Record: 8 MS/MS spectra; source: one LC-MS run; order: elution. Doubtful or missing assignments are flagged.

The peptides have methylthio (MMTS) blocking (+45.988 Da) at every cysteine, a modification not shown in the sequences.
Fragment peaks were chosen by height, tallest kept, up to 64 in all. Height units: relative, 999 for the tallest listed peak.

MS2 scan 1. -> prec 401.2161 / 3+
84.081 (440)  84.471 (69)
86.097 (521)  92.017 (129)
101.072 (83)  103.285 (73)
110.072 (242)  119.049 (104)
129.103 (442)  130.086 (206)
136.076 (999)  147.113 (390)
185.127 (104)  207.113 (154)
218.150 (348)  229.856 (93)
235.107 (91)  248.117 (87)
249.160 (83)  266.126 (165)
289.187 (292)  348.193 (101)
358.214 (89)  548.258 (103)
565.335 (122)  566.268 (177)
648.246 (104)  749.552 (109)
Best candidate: KKHAAEM[+15.9949]ATAK (toss-up, 55%)
Ions assigned: b2++ at 129.103, imm. K-NH3 at 84.081, y1+ at 147.113, y2+ at 218.150, imm. H at 110.072, y1-NH3+ at 130.086

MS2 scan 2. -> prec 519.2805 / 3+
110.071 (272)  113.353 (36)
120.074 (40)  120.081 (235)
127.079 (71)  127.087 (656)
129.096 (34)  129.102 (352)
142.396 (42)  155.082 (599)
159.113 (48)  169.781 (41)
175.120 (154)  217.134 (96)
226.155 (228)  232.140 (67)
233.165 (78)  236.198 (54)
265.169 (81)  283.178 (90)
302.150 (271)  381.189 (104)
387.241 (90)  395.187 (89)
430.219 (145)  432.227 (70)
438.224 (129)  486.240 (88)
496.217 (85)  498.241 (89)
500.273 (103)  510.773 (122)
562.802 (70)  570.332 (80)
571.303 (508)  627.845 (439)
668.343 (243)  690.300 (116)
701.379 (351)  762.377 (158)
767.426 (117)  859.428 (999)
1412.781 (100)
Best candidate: GPFLGPKPSEENKR (very likely, 90%)
Modified residues: none; Monoisotopic mass: 1554.8154 Da; Cleavages seen: 7 of 13; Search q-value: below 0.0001
Ions assigned: y7+ at 859.428, a2+ at 127.087, b2+ at 155.082, y10++ at 571.303, y11++ at 627.845, y12++ at 701.379, b3+ at 302.150, imm. F at 120.081, internal-PK at 226.155, y6+ at 762.377, y1+ at 175.120, y7++ at 430.219, y13+++ at 500.273, internal-GPK at 283.178

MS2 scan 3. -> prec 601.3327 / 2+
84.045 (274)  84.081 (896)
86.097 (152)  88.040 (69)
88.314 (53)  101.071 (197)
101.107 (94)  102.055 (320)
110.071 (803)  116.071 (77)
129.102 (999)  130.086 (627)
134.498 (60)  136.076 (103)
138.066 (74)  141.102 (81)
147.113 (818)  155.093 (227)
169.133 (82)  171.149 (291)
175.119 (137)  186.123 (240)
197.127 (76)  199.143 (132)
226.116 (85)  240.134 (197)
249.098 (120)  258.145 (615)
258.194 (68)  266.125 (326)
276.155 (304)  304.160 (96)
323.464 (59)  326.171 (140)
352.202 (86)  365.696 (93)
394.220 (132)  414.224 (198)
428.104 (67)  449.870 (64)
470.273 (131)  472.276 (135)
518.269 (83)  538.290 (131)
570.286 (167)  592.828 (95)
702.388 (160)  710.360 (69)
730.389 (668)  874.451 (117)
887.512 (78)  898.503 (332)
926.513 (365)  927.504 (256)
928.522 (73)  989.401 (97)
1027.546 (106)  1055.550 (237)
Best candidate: VVDRPYPVEK (near certain, 98%)
Modified residues: none; Monoisotopic mass: 1200.6503 Da; Cleavages seen: 6 of 9; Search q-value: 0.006
Ions assigned: y1-H2O+ at 129.102, imm. K-NH3 at 84.081, y1+ at 147.113, b6+ at 730.389, y1-NH3+ at 130.086, y2-H2O+ at 258.145, b8+ at 926.513, imm. E at 102.055, y2+ at 276.155, a2+ at 171.149, imm. E-H2O at 84.045, b9+ at 1055.550, b7++ at 414.224, a6+ at 702.388, internal-PVE at 326.171, y4+ at 472.276, b2+ at 199.143, b4+ at 470.273, imm. Y at 136.076, imm. K at 101.107, b6++ at 365.696, imm. D at 88.040

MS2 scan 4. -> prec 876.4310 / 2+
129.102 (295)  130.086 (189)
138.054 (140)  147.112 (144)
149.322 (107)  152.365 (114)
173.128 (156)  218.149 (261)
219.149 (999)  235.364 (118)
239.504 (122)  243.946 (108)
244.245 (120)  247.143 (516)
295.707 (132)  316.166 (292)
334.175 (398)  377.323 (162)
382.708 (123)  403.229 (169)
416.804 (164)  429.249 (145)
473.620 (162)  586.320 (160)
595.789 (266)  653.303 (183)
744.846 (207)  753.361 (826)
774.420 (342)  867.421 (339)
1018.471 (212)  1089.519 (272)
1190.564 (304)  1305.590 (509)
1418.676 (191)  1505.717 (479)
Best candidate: FVSLDTAEDRNTGQAK (near certain, 99%)
Modified residues: none; Monoisotopic mass: 1750.8486 Da; Cleavages seen: 10 of 15; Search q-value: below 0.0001
Ions assigned: a2+ at 219.149, y14++ at 753.361, b2+ at 247.143, y12+ at 1305.590, y14+ at 1505.717, b3+ at 334.175, y7+ at 774.420, parent-H2O++ at 867.421, y11+ at 1190.564, y1-H2O+ at 129.102, b3-H2O+ at 316.166, y10+ at 1089.519, y11++ at 595.789, y2+ at 218.149, y9+ at 1018.471, y14-NH3++ at 744.846, y13+ at 1418.676, y1-NH3+ at 130.086, y12++ at 653.303, y4+ at 403.229, b4-H2O+ at 429.249, y1+ at 147.112

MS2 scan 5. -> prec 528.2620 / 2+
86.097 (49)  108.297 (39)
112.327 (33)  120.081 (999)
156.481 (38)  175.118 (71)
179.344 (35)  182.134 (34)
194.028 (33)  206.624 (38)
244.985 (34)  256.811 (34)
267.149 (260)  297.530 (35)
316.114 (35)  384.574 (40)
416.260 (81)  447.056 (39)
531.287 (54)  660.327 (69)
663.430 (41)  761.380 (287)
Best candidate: FFTEDQLR (near certain, 99%)
Modified residues: none; Monoisotopic mass: 1054.5084 Da; Cleavages seen: 5 of 7; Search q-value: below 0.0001
Ions assigned: imm. F at 120.081, y6+ at 761.380, a2+ at 267.149, y3+ at 416.260, y1+ at 175.118, y5+ at 660.327, y4+ at 531.287, imm. L/I at 86.097

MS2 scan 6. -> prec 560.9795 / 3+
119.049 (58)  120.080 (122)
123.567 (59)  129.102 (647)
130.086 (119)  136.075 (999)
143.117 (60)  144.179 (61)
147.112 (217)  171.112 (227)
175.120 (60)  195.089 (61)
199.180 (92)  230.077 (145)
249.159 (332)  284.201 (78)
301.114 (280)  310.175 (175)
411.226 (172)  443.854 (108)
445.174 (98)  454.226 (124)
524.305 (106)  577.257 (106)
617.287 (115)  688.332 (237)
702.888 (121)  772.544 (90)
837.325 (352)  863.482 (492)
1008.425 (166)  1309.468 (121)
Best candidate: LYDNAIKPLEITYK (near certain, 99%)
Modified residues: none; Monoisotopic mass: 1679.9134 Da; Cleavages seen: 7 of 13; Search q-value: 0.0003
Ions assigned: imm. Y at 136.075, y1-H2O+ at 129.102, y7+ at 863.482, a2+ at 249.159, internal-DNA at 301.114, y1+ at 147.112, y2+ at 310.175, y3+ at 411.226, internal-DN at 230.077, y12++ at 702.888, y1-NH3+ at 130.086, b5+ at 577.257, y4+ at 524.305

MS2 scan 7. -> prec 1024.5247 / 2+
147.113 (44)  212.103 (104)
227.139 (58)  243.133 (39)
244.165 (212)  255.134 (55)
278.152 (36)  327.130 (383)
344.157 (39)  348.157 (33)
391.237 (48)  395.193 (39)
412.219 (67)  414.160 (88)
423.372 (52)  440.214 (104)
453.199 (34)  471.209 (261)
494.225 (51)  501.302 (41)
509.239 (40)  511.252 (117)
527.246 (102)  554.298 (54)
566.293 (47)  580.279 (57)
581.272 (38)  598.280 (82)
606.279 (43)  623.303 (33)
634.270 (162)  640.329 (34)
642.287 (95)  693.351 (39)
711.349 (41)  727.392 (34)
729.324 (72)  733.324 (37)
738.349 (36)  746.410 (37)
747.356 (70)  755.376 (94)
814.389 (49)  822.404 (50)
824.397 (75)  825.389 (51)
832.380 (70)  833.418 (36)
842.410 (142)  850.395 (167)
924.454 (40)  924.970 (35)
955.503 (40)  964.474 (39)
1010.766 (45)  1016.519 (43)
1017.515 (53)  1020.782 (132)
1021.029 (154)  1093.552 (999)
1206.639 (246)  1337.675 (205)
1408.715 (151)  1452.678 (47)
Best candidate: ISPNDLAMLPYSSGTTGVPK (near certain, 99%)
Modified residues: none; Monoisotopic mass: 2047.0296 Da; Cleavages seen: 10 of 19; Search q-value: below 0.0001
Ions assigned: y11+ at 1093.552, internal-PND at 327.130, y12+ at 1206.639, y2+ at 244.165, y13+ at 1337.675, y14+ at 1408.715, b8+ at 842.410, internal-PNDLA at 511.252, internal-PN at 212.103, internal-PNDL at 440.214, b5+ at 527.246, internal-PNDLAM at 642.287, internal-SPND at 414.160, b8-H2O+ at 824.397, b4+ at 412.219, y2-NH3+ at 227.139, y1+ at 147.113, y5+ at 501.302, b5-H2O+ at 509.239, b7-H2O+ at 693.351, b4-NH3+ at 395.193, y8+ at 746.410, b6+ at 640.329, b6-NH3+ at 623.303, internal-PYS at 348.157

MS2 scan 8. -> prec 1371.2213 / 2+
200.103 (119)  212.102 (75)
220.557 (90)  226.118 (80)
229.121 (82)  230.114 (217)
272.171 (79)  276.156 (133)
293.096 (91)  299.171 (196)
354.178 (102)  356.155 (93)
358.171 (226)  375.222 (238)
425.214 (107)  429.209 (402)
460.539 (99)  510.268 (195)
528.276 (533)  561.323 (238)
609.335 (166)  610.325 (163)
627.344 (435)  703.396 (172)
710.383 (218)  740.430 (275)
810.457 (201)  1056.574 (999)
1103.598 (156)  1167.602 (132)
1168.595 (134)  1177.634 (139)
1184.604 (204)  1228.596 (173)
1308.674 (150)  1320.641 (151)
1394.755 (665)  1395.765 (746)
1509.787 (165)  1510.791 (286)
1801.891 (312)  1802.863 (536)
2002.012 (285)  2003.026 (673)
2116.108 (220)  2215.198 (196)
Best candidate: TQQAVVISLYEDPIQPQQAASVVEK (near certain, 99%)
Modified residues: none; Monoisotopic mass: 2740.4283 Da; Cleavages seen: 16 of 24; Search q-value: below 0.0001
Ions assigned: y10+ at 1056.574, y13+ M+1 at 1395.765, y18+ M+1 at 2003.026, y13+ at 1394.755, b5+ at 528.276, b6+ at 627.344, b4+ at 429.209, y16+ at 1801.891, y14+ M+1 at 1510.791, y18+ at 2002.012, b7+ at 740.430, y5+ at 561.323, y3+ at 375.222, b3+ at 358.171, b2+ at 230.114, y11+ at 1184.604, internal-QAV at 299.171, b5-H2O+ at 510.268, y7+ at 703.396, b6-H2O+ at 609.335, y14+ at 1509.787, b6-NH3+ at 610.325, b10+ at 1103.598, y2+ at 276.156, y11-NH3+ at 1167.602, internal-QA at 200.103, internal-PQQA at 425.214, internal-QPQ at 354.178, internal-QP at 226.118, b2-H2O+ at 212.102

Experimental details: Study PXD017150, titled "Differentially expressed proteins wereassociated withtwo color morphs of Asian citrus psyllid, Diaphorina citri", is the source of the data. The biological source of the sample is Diaphorina citri. Proteins were subjected to digestion with trypsin. Instrument = Q Exactive.